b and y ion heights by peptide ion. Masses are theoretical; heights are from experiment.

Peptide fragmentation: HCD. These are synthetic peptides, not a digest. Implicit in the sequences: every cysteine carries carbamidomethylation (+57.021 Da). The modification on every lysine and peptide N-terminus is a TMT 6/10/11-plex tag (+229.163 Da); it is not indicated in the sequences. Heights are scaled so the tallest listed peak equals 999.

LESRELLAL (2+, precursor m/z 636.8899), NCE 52
132.1019 <340>[y1]  203.1390 <220>[y2]  343.2543 <899>[b1]  358.2186 <420>[b4^2]  422.7399 <190>[b5^2]  472.2969 <999>[b2]  479.2820 <60>[b6^2]  558.3497 <230>[y5]  559.3289 <350>[b3]  571.3425 <70>[b8^2]
715.4300 <30>[b4]  801.4828 <120>[y7]  844.4726 <30>[b5]  930.5255 <50>[y8]

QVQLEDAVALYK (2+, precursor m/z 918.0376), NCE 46
358.2288 <999>[b1]  376.2757 <260>[y1]  457.2972 <350>[b2]  539.3391 <170>[y2]  585.3558 <430>[b3]  652.4232 <70>[y3]  698.4398 <110>[b4]  723.4603 <80>[y4]  822.5287 <10>[y5]  827.4824 <70>[b5]
893.5658 <20>[y6]  942.5094 <300>[b6]  1013.5465 <120>[b7]  1112.6149 <30>[b8]

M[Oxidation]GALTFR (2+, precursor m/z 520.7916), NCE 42
175.1190 <999>[y1]  322.1874 <190>[y2]  377.2056 <40>[b1]  423.2350 <80>[y3]  434.2271 <40>[b2]  505.2642 <130>[b3]  536.3191 <80>[y4]  607.3562 <150>[y5]  618.3483 <80>[b4]  664.3777 <769>[y6]
719.3959 <180>[b5]

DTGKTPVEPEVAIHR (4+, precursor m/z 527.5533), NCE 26
175.1190 <20>[y1]  248.6532 <30>[y4^2]  298.1874 <50>[y5^2]  312.1779 <40>[y2]  411.2350 <549>[y7^2]  425.2619 <80>[y3]  430.7657 <50>[b4^2]  475.7563 <10>[y8^2]  481.2896 <330>[b5^2]  496.2990 <180>[y4]
579.3502 <400>[b7^2]  595.3674 <170>[y5]  643.8715 <999>[b8^2]  724.4100 <60>[y6]  756.9191 <260>[b10^2]  806.4534 <30>[b11^2]  821.4628 <230>[y7]  841.9719 <20>[b12^2]  950.5054 <20>[y8]

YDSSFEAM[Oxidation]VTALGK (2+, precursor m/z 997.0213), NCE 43
376.2757 <420>[y1]  393.2336 <310>[b1]  433.2972 <719>[y2]  508.2605 <999>[b2]  546.3813 <340>[y3]  595.2925 <300>[b3]  617.4184 <360>[y4]  682.3245 <450>[b4]  718.4661 <220>[y5]  817.5345 <120>[y6]
829.3929 <340>[b5]  958.4355 <649>[b6]  1029.4727 <490>[b7]

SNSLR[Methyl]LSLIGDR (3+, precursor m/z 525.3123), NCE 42
174.0873 <10>[y3^2]  175.1190 <999>[y1]  290.1459 <30>[y2]  317.2022 <80>[b1]  347.1674 <150>[y3]  401.2426 <70>[b5^2]  431.2452 <170>[b2]  457.7847 <20>[b6^2]  460.2514 <200>[y4]  472.2878 <20>[y8^2]
501.3007 <230>[b7^2]  518.2772 <450>[b3]  528.8298 <40>[y9^2]  557.8427 <210>[b8^2]  572.3458 <30>[y10^2]  573.3355 <140>[y5]  614.3848 <60>[b9^2]  629.3673 <30>[y11^2]  631.3613 <180>[b4]  642.8955 <50>[b10^2]
660.3675 <360>[y6]  700.4089 <220>[b11^2]  773.4516 <250>[y7]

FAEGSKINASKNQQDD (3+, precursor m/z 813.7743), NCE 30
377.2386 <999>[b1]  539.8185 <999>[b6^2]  577.3184 <500>[b3]  596.3605 <500>[b7^2]  653.3820 <500>[b8^2]  688.9006 <500>[b9^2]  932.0023 <500>[y13^2]  1032.0421 <500>[y15^2]  1134.5588 <500>[y8]